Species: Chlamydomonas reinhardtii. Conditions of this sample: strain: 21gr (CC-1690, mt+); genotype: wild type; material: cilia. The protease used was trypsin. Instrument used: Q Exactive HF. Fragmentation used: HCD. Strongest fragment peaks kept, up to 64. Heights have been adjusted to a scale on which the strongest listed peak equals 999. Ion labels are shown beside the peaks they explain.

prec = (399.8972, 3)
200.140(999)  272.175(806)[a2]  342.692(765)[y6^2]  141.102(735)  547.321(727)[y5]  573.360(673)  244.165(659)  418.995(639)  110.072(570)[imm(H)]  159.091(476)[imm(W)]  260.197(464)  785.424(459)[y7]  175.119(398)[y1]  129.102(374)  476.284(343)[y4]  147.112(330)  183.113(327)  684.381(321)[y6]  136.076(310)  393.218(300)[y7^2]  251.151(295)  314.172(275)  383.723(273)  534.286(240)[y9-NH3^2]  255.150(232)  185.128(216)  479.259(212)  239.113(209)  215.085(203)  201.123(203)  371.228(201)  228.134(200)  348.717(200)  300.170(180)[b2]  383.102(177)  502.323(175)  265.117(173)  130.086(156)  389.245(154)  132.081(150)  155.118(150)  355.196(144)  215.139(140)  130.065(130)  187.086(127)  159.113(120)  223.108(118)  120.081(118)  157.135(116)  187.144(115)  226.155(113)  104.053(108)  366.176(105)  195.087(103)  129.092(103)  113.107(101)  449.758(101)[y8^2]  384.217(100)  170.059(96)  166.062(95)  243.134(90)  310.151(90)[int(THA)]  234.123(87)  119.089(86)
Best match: IWLTHASTLR
ID confidence: near certain
Elemental formula: C55H88N16O14 | Calculated monoisotopic mass: 1196.6666 Da | Intensity explained: 33% | Cleavages seen: 6 of 9 | Source protein: Uncharacterized protein (CHLRE_03g199871v5, A0A2K3DZJ7) | Taxon: Chlamydomonas reinhardtii | Precursor neutral mass: 1196.670 Da